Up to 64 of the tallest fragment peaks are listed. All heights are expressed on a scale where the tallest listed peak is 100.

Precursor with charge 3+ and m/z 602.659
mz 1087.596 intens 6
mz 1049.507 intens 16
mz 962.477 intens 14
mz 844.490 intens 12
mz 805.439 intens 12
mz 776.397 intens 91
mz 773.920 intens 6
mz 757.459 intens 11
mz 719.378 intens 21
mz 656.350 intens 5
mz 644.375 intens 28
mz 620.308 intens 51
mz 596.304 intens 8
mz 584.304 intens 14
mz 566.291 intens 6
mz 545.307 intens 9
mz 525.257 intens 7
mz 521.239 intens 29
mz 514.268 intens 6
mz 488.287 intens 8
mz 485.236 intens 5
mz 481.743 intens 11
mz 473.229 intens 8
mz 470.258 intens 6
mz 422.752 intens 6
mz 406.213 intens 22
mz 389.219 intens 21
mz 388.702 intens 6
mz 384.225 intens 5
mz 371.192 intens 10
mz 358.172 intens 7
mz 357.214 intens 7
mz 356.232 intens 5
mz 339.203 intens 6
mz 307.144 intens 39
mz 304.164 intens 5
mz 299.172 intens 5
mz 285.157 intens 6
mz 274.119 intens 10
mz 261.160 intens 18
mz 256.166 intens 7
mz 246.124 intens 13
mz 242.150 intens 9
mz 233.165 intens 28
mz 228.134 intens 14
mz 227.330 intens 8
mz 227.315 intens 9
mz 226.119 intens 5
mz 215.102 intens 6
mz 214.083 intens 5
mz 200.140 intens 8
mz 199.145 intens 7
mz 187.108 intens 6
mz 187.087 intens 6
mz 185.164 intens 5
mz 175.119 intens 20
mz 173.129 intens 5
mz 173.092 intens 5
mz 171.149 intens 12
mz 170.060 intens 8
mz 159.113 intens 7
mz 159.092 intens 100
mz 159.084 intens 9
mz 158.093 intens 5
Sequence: FIQVGVISWGVVDVC(cam)K
Match probability: 0.99
Not ruled out: n/a
Modifications: carbamidomethylation on C15; Molecular formula: C84H132N20O22S; Monoisotopic mass: 1804.9546 Da; Explained intensity: 77%; Bonds covered: 13 of 15; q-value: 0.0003; Measured neutral mass: 1804.955 Da; Residues whose order the peaks leave open: F1-I2, C15-K16
Fragment assignments:
Imm-W 159.092
y7 776.397
y5 620.308
y2 307.144
y4 521.239
b6 644.375
a2 233.165
y3 406.213
b3 389.219
y6 719.378
b2 261.160
y9 1049.507
y8 962.477
int(QV) 228.134
int(SW-CO) 246.124
b8 844.490
int(VV-CO) 171.149
y8++ 481.743
b7 757.459
int(GVVD) 371.192
int(SW) 274.119
b5 545.307
int(IQ) 242.150
int(QV-CO) 200.140
b4 488.287
y8-NH3++ 473.229
int(VGV) 256.166
int(VV) 199.145
int(GVIS) 357.214
y9++ 525.257
int(VD-CO) 187.108
b10 1087.596
int(VD) 215.102
int(QVG) 285.157
y7++ 388.702
int(QVGV) 384.225

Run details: Conditions of this sample: material: plasma. Enzymatic digestion was performed using trypsin. Fragmentation used: HCD.